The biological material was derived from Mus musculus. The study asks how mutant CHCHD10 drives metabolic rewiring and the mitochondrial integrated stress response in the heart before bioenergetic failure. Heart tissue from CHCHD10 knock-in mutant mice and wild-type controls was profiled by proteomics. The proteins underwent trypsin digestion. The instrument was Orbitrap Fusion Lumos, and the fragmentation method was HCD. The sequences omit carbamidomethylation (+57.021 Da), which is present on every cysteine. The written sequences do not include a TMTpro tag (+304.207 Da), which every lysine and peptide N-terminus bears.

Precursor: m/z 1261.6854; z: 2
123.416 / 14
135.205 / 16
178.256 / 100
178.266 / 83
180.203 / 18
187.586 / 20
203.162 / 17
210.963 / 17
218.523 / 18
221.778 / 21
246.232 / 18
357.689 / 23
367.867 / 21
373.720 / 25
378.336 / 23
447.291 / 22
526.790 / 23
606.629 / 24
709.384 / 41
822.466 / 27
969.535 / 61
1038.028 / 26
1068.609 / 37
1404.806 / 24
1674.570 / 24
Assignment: AAFDIFVLGAEDGCISTK
How sure: 0.90
Could also be: n/a
Molecular formula: C101[13C]14H182N22[15N]4O34S | Theoretical neutral mass: 2521.3384 Da | Mass error: +7.1 ppm | Backbone bonds with an ion: 5 of 17 | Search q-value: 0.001 | Source protein: Troponin C, slow skeletal and cardiac muscles (Tnnc1, P19123) | Position in protein: 22-39 | Organism: Mus musculus | Measured neutral mass: 2521.356 Da | Order not shown by the fragments: A1-A2, F3-D4, L8-K18
Fragment annotation: b2 (447.291), b4 (709.384), b5 (822.466), b6 (969.535), b7 (1068.609)